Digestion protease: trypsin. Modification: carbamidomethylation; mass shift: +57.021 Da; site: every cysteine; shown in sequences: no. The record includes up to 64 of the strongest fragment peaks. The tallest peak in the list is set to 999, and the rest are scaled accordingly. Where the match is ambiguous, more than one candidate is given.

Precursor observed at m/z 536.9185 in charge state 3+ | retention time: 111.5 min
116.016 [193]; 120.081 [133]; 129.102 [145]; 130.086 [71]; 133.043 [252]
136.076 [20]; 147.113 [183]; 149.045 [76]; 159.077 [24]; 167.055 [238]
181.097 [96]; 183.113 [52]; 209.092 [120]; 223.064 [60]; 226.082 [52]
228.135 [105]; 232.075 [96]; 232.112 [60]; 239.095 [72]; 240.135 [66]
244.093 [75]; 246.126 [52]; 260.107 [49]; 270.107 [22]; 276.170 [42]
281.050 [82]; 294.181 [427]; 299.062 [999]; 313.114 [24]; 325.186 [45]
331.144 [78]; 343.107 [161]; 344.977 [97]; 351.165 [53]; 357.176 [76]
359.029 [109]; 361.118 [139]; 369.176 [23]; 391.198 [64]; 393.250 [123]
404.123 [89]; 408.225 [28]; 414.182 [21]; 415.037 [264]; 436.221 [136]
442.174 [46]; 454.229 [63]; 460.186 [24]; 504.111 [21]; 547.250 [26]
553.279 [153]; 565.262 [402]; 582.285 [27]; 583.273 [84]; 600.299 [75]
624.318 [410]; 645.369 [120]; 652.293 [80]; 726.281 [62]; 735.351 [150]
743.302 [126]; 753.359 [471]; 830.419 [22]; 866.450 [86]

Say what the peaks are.
y1 147.11
y2 294.18
y3 393.25
y4 553.28
y5 624.32
y6 753.36
y7 866.45
b4 454.23
b5 583.27
b6 743.30
y1-18 129.10
y1-17 130.09
y2-18 276.17
y6-18 735.35
b2-18 209.09
b4-18 436.22
b5-18 565.26
b6-17 726.28
int. NE-18 226.08
int. LN 228.14
int. AC 232.08
int. CV-28 232.11
int. NE 244.09
int. CV 260.11
int. PLN 325.19
int. ACV 331.14
int. EAC-18 343.11
int. LNE 357.18
int. EAC 361.12
int. NEC 404.12
int. EACV 460.19
immonium F 120.08
immonium C(cam) 133.04

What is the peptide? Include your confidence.
#1 EPLNECIEACVFK - 99%

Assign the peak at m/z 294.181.
m/z 294.181 is assigned as y2, that is, the last 2 residues (FK), charge 1+.

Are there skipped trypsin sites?
Count: 0.

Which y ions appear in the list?
y1, y2, y3, y4, y5, y6 and y7.